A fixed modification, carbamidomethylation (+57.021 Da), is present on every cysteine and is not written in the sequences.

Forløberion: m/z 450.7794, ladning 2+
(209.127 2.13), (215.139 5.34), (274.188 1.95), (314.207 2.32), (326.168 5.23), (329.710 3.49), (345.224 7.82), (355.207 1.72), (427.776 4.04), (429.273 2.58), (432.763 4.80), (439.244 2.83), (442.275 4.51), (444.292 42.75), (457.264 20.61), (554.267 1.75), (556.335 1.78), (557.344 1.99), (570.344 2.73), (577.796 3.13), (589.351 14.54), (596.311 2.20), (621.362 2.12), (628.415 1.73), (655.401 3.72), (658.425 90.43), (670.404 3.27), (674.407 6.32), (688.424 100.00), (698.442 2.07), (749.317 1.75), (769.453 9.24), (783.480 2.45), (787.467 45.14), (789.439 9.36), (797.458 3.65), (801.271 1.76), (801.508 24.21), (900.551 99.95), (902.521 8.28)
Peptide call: LETLVGLR (tentative); LEK(hib)VAVR (doubtful)
Neutral mass: 899.544 Da
Peaks accounted for for the leading candidate: precursor 900.551, y6 658.425, y7 787.467, y4 444.292, b4 457.264, y7-H2O 769.453, y3 345.224, a2 215.139, b3-H2O 326.168, a4 429.273, int. TLV 314.207, b5 556.335

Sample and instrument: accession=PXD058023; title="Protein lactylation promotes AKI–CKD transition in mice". The origin of the sample is Mus musculus. The sample: material: kidney. Enzyme: trypsin. The instrument used was timsTOF Pro. Fragments with a clear isotope pattern were recalculated as singly charged ions.